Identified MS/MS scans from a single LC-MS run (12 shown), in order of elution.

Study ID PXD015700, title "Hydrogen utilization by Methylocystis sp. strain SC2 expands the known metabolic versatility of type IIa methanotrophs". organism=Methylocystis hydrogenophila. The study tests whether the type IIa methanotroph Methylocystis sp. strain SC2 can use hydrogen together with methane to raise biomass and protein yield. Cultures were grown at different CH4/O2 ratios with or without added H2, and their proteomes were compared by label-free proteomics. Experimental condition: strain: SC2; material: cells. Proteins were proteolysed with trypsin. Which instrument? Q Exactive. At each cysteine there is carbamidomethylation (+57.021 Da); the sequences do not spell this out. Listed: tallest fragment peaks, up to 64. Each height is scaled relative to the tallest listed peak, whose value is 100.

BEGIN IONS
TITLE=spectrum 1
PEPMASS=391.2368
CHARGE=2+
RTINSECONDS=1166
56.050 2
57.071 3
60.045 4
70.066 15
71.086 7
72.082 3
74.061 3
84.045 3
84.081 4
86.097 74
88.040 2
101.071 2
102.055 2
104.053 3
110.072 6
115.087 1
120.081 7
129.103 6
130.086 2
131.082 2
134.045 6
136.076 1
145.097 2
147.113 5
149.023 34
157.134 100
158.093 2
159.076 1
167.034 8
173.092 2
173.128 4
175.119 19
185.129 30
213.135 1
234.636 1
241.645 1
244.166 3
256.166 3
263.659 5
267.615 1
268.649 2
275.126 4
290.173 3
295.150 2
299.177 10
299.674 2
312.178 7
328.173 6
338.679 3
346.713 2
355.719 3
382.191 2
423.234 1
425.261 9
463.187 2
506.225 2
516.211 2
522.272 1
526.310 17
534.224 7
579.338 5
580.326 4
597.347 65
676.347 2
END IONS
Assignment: AIATLHR
Certainty: high, 99%
Mods: none
Matched intensity: 69%
Residues the ladder does not order: none
Peak labels: 175.119 y1, 312.178 y2, 425.261 y3, 526.310 y4, 263.659 y4²⁺, 597.347 y5, 299.177 y5²⁺, 355.719 y6²⁺, 185.129 b2, 256.166 b3, 158.093 y1-NH3, 295.150 y2-NH3, 579.338 y5-H2O, 580.326 y5-NH3, 290.173 y5-H2O²⁺, 346.713 y6-H2O²⁺, 157.134 a2, 145.097 internal-AT-CO, 173.092 internal-AT, 423.234 internal-ATLH, 74.061 Imm-T, 86.097 Imm-L/I, 110.072 Imm-H

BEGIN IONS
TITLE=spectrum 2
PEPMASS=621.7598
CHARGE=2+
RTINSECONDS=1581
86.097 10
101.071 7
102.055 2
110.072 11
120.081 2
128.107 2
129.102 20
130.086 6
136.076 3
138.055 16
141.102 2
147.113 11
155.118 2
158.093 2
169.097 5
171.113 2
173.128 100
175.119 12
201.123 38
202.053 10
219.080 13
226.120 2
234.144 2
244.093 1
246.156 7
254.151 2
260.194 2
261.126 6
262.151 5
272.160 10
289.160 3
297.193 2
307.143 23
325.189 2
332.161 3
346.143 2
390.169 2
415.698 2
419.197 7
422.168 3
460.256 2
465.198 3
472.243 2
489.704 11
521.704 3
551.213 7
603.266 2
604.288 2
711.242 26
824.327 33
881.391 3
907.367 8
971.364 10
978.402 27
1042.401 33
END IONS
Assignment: TVAM[Oxidation]ICEDCK
Certainty: high, 99%
Mods: oxidation on M4
Matched intensity: 78%
Residues the ladder does not order: T1-V2
Peak labels: 147.113 y1, 307.143 y2, 422.168 y3, 551.213 y4, 711.242 y5, 824.327 y6, 971.364 y7, 1042.401 y8, 521.704 y8²⁺, 201.123 b2, 272.160 b3, 419.197 b4, 129.102 y1-H2O, 130.086 y1-NH3, 907.367 y7-CH4SO, 978.402 y8-CH4SO, 489.704 y8-CH4SO²⁺, 254.151 b3-H2O, 173.128 a2, 171.113 internal-VA, 219.080 internal-AM[Oxidation], 261.126 internal-M[Oxidation]I, 332.161 internal-AM[Oxidation]I, 86.097 Imm-L/I, 102.055 Imm-E

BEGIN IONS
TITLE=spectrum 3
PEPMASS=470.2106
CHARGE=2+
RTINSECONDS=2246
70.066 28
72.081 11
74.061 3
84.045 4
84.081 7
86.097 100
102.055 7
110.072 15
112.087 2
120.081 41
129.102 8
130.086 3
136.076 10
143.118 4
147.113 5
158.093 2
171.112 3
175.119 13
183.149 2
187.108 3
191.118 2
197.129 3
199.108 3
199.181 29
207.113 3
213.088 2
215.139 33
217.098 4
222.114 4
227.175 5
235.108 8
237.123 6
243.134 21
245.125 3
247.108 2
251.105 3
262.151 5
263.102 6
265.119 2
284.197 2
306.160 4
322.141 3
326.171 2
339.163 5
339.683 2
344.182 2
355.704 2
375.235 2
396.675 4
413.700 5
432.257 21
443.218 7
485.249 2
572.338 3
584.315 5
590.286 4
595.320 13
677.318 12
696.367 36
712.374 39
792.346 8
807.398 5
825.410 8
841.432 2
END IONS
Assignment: FDSFHMR
Certainty: high, 99%
Mods: none
Matched intensity: 22%
Residues the ladder does not order: none
Peak labels: 175.119 y1, 306.160 y2, 443.218 y3, 590.286 y4, 677.318 y5, 339.163 y5²⁺, 792.346 y6, 396.675 y6²⁺, 263.102 b2, 158.093 y1-NH3, 235.108 a2, 322.141 a3, 110.072 Imm-H, 112.087 Imm-R-NH3, 120.081 Imm-F

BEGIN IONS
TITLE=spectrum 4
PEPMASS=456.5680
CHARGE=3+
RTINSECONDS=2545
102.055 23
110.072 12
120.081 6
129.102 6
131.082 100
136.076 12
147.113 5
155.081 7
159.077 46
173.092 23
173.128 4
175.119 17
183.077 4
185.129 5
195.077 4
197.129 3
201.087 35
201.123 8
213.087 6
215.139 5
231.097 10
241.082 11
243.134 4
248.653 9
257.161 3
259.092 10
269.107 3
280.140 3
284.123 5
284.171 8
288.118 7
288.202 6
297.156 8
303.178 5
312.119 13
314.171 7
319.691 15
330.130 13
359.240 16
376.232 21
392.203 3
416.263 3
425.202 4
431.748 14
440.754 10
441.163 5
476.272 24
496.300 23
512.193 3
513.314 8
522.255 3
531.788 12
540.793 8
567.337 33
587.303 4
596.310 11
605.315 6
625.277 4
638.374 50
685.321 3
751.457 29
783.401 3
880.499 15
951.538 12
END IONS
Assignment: SAEEAELAAHAIR
Certainty: high, 99%
Mods: none
Matched intensity: 84%
Residues the ladder does not order: S1-A2
Peak labels: 175.119 y1, 288.202 y2, 359.240 y3, 496.300 y4, 248.653 y4²⁺, 567.337 y5, 284.171 y5²⁺, 638.374 y6, 319.691 y6²⁺, 751.457 y7, 376.232 y7²⁺, 880.499 y8, 440.754 y8²⁺, 951.538 y9, 476.272 y9²⁺, 540.793 y10²⁺, 605.315 y11²⁺, 159.077 b2, 288.118 b3, 431.748 y8-H2O²⁺, 531.788 y10-H2O²⁺, 596.310 y11-H2O²⁺, 131.082 a2, 173.092 internal-AE-CO, 183.077 internal-AE-H2O, 185.129 internal-LA, 201.087 internal-AE, 215.139 internal-EL-CO, 231.097 internal-EE-CO, 241.082 internal-EE-H2O, 243.134 internal-EL, 259.092 internal-EE, 280.140 internal-AAH, 312.119 internal-AEE-H2O, 314.171 internal-AEL, 330.130 internal-AEE, 102.055 Imm-E, 110.072 Imm-H
Further peaks fit a co-eluting peptide: HMEGGLNNPLGAR, 3+, precursor 455.89. Ions: 269.107 b2, 303.178 y3, 416.263 y4, 512.193 b5, 513.314 y5, 625.277 b6

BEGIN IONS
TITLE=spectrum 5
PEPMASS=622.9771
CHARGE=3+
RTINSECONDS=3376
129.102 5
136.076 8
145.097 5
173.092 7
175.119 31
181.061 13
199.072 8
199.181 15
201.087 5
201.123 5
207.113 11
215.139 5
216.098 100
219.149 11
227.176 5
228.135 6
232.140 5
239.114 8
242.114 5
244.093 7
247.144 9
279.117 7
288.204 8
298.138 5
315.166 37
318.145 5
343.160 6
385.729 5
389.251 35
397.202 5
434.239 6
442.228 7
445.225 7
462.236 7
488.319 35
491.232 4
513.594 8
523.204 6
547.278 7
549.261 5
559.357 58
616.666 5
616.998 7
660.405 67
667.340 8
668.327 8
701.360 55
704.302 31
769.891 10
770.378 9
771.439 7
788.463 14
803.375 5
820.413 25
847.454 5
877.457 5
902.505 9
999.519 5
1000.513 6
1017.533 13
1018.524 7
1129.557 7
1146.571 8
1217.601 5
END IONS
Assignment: SQVFSTAEDNQTAVTIR
Certainty: high, 99%
Mods: none
Matched intensity: 61%
Residues the ladder does not order: S1-Q2, S5-A7
Peak labels: 175.119 y1, 288.204 y2, 389.251 y3, 488.319 y4, 559.357 y5, 660.405 y6, 788.463 y7, 902.505 y8, 1017.533 y9, 1146.571 y10, 216.098 b2, 315.166 b3, 462.236 b4, 771.439 y7-NH3, 385.729 y7-H2O²⁺, 999.519 y9-H2O, 1000.513 y9-NH3, 1129.557 y10-NH3, 199.072 b2-NH3, 298.138 b3-NH3, 434.239 a4, 145.097 internal-TA-CO, 173.092 internal-TA, 201.087 internal-AE, 201.123 internal-VT, 215.139 internal-TI, 219.149 internal-VF-CO, 228.135 internal-QV, 247.144 internal-VF

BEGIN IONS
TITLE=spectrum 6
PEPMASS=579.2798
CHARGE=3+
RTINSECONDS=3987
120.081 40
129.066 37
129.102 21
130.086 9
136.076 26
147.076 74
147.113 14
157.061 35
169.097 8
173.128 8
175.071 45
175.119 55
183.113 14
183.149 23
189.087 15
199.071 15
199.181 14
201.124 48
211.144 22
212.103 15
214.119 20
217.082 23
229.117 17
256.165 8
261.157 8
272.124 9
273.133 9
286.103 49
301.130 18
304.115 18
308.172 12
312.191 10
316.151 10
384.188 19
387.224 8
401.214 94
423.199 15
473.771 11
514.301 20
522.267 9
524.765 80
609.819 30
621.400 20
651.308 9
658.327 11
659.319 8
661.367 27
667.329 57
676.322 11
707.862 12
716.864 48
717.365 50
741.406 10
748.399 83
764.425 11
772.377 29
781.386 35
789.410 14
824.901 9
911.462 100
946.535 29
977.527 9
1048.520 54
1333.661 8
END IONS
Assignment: SSEVDGIHYSFIPER
Certainty: high, 99%
Mods: none
Matched intensity: 80%
Residues the ladder does not order: G6-I7, P13-E14
Peak labels: 175.119 y1, 401.214 y3, 514.301 y4, 661.367 y5, 748.399 y6, 911.462 y7, 1048.520 y8, 524.765 y8²⁺, 609.819 y10²⁺, 1333.661 y11, 667.329 y11²⁺, 716.864 y12²⁺, 781.386 y13²⁺, 824.901 y14²⁺, 175.071 b2, 304.115 b3, 384.188 y3-NH3, 658.327 y11-H2O²⁺, 707.862 y12-H2O²⁺, 772.377 y13-H2O²⁺, 157.061 b2-H2O, 286.103 b3-H2O, 147.076 a2, 183.149 internal-IP-CO, 189.087 internal-SE-CO, 199.071 internal-SE-H2O, 201.124 internal-EV-CO, 211.144 internal-IP, 217.082 internal-SE, 229.117 internal-EV, 272.124 internal-VDG, 273.133 internal-HY-CO, 301.130 internal-HY, 308.172 internal-GIH, 316.151 internal-SEV, 423.199 internal-DGIH, 120.081 Imm-F, 136.076 Imm-Y, 717.365 y12²⁺+i

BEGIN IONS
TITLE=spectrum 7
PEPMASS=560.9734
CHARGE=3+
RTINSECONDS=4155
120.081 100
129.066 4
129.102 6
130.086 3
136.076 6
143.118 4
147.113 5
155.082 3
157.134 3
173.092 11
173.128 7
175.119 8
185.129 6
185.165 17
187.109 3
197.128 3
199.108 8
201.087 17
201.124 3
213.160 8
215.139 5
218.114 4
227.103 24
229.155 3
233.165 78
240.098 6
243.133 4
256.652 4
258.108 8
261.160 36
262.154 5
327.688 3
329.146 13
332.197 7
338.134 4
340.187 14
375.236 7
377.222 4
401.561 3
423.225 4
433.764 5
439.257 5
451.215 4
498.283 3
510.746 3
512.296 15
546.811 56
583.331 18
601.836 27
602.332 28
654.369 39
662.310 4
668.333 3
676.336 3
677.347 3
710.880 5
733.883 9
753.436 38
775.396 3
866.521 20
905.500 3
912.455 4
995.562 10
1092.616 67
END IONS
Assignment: FLAEQPEIVAAHLSR
Certainty: high, 99%
Mods: none
Matched intensity: 89%
Residues the ladder does not order: F1-L2, E4-Q5
Peak labels: 175.119 y1, 262.154 y2, 375.236 y3, 512.296 y4, 256.652 y4²⁺, 583.331 y5, 654.369 y6, 327.688 y6²⁺, 753.436 y7, 377.222 y7²⁺, 866.521 y8, 433.764 y8²⁺, 995.562 y9, 498.283 y9²⁺, 1092.616 y10, 546.811 y10²⁺, 710.880 y13²⁺, 261.160 b2, 332.197 b3, 601.836 y11-H2O²⁺, 602.332 y11-NH3²⁺, 233.165 a2, 157.134 internal-LA-CO, 173.092 internal-AE-CO, 173.128 internal-LS-CO, 185.129 internal-LA, 185.165 internal-IV-CO, 199.108 internal-PE-CO, 201.087 internal-AE, 201.124 internal-LS, 213.160 internal-IV, 215.139 internal-EI-CO, 227.103 internal-PE, 240.098 internal-EQ-H2O, 243.133 internal-EI, 258.108 internal-EQ, 329.146 internal-AEQ, 340.187 internal-PEI, 439.257 internal-PEIV, 120.081 Imm-F

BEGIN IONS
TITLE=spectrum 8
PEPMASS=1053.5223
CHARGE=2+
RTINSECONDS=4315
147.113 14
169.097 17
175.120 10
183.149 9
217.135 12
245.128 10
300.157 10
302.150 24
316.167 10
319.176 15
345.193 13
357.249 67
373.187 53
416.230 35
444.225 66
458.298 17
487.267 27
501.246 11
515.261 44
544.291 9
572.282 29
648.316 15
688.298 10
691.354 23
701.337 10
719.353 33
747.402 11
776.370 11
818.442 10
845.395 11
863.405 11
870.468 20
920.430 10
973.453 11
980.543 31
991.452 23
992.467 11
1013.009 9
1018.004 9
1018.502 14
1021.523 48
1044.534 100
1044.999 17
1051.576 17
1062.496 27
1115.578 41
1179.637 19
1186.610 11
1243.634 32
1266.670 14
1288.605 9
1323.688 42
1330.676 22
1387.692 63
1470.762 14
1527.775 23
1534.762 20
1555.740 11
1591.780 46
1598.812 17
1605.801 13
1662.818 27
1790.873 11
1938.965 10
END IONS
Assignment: APFGAAGFGSGASPEAAMATPIK
Certainty: high, 98%
Mods: none
Matched intensity: 62%
Residues the ladder does not order: S13-A19, P21-I22
Peak labels: 147.113 y1, 357.249 y3, 458.298 y4, 1115.578 y11, 1186.610 y12, 1243.634 y13, 1330.676 y14, 1387.692 y15, 1534.762 y16, 1591.780 y17, 1662.818 y18, 1790.873 y20, 1018.004 y22²⁺, 169.097 b2, 316.167 b3, 373.187 b4, 444.225 b5, 515.261 b6, 572.282 b7, 719.353 b8, 776.370 b9, 863.405 b10, 920.430 b11, 701.337 b8-H2O, 845.395 b10-H2O, 973.453 b12-H2O, 345.193 a4, 416.230 a5, 487.267 a6, 544.291 a7, 691.354 a8, 1044.999 parent-NH3²⁺, 217.135 internal-PF-CO, 245.128 internal-PF, 302.150 internal-PFG, 501.246 internal-PFGAAG, 1018.502 y22²⁺+i

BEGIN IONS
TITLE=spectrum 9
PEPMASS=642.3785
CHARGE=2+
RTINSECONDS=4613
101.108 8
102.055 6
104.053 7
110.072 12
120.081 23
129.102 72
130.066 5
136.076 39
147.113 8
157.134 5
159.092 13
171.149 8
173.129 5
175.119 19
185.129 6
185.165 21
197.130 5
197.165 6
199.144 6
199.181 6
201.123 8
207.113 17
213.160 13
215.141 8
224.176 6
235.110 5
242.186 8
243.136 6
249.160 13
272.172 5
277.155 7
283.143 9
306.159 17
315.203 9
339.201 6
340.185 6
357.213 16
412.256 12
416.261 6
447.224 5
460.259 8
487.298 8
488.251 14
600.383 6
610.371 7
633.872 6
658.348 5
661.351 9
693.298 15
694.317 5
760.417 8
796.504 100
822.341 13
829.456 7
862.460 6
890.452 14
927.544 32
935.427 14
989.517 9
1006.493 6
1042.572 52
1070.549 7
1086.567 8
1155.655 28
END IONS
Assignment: KLDMPVLAIAGR
Certainty: high, 99%
Mods: none
Matched intensity: 39%
Residues the ladder does not order: P5-V6, I9-G11
Peak labels: 175.119 y1, 416.261 y4, 487.298 y5, 600.383 y6, 796.504 y8, 927.544 y9, 1042.572 y10, 1155.655 y11, 242.186 b2, 357.213 b3, 488.251 b4, 224.176 b2-H2O, 339.201 b3-H2O, 340.185 b3-NH3, 101.108 a1, 460.259 a4, 633.872 parent-NH3²⁺, 104.053 Imm-M

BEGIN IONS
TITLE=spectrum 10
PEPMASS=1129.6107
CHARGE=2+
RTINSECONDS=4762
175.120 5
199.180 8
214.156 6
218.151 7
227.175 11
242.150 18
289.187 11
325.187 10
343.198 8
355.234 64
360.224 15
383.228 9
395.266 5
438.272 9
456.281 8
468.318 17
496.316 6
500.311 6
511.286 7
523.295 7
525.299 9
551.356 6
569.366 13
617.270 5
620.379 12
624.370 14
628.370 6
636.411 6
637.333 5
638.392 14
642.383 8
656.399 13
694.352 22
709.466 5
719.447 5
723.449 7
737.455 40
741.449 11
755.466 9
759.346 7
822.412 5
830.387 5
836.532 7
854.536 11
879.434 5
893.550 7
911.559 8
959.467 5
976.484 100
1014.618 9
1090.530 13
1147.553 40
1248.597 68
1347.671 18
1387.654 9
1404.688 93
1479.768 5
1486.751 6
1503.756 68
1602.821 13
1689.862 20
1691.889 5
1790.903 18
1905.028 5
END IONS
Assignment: IIQITSVVGVTGNPGQGNYAAAK
Certainty: high, 99%
Mods: none
Matched intensity: 81%
Residues the ladder does not order: N18-Y19, A22-K23
Peak labels: 218.151 y2, 289.187 y3, 360.224 y4, 637.333 y6, 694.352 y7, 822.412 y8, 879.434 y9, 976.484 y10, 1090.530 y11, 1147.553 y12, 1248.597 y13, 1347.671 y14, 1404.688 y15, 1503.756 y16, 1602.821 y17, 1689.862 y18, 1790.903 y19, 227.175 b2, 355.234 b3, 468.318 b4, 569.366 b5, 656.399 b6, 755.466 b7, 854.536 b8, 911.559 b9, 343.198 y4-NH3, 959.467 y10-NH3, 1387.654 y15-NH3, 551.356 b5-H2O, 638.392 b6-H2O, 737.455 b7-H2O, 836.532 b8-H2O, 893.550 b9-H2O, 199.180 a2, 214.156 internal-IQ-CO, 242.150 internal-IQ, 456.281 internal-IQIT, 617.270 internal-PGQGNY

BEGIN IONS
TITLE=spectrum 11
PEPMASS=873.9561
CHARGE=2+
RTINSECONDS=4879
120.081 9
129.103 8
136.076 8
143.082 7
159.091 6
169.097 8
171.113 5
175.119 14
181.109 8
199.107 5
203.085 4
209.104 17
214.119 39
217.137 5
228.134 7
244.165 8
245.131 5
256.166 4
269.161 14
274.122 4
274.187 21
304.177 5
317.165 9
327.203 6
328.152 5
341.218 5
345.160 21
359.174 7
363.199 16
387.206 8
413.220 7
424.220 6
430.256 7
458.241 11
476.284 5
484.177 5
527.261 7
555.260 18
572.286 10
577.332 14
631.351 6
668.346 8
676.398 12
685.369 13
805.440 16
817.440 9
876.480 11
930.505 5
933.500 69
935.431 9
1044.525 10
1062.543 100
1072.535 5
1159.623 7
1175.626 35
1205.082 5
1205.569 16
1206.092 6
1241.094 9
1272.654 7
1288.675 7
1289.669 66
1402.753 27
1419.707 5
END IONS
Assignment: AAAMLNIEGAEVTITSR
Certainty: high, 99%
Mods: none
Matched intensity: 69%
Residues the ladder does not order: T15-S16
Peak labels: 175.119 y1, 363.199 y3, 476.284 y4, 577.332 y5, 676.398 y6, 805.440 y7, 876.480 y8, 933.500 y9, 1062.543 y10, 1175.626 y11, 1289.669 y12, 1402.753 y13, 143.082 b2, 214.119 b3, 345.160 b4, 458.241 b5, 572.286 b6, 685.369 b7, 1044.525 y10-H2O, 1272.654 y12-NH3, 555.260 b6-NH3, 668.346 b7-NH3, 317.165 a4, 203.085 internal-AM, 217.137 internal-ML-CO, 228.134 internal-LN, 245.131 internal-ML, 274.122 internal-AAM, 341.218 internal-LNI, 359.174 internal-MLN, 387.206 internal-AAML

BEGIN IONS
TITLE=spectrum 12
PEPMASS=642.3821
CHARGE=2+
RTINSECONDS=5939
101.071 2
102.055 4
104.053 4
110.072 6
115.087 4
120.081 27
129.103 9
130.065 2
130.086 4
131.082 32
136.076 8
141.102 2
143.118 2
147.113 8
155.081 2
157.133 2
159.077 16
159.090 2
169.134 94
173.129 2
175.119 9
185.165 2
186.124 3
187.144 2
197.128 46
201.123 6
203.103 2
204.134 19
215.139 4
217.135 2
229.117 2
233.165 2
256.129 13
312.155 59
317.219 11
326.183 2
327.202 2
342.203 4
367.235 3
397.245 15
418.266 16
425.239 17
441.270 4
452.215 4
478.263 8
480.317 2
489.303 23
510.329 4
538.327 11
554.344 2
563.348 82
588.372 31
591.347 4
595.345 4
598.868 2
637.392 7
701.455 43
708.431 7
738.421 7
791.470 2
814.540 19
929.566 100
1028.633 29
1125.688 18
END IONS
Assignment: SAPVDILVATLGK
Certainty: high, 99%
Mods: none
Matched intensity: 83%
Residues the ladder does not order: none
Peak labels: 147.113 y1, 204.134 y2, 317.219 y3, 418.266 y4, 489.303 y5, 588.372 y6, 701.455 y7, 814.540 y8, 929.566 y9, 1028.633 y10, 1125.688 y11, 563.348 y11²⁺, 598.868 y12²⁺, 159.077 b2, 256.129 b3, 129.103 y1-H2O, 130.086 y1-NH3, 186.124 y2-H2O, 554.344 y11-H2O²⁺, 452.215 b5-H2O, 131.082 a2, 169.134 internal-PV-CO, 187.144 internal-TL-CO, 197.128 internal-PV, 201.123 internal-DI-CO, 215.139 internal-TL, 229.117 internal-DI, 312.155 internal-PVD, 342.203 internal-DIL, 425.239 internal-PVDI, 441.270 internal-VDIL, 538.327 internal-PVDIL, 637.392 internal-PVDILV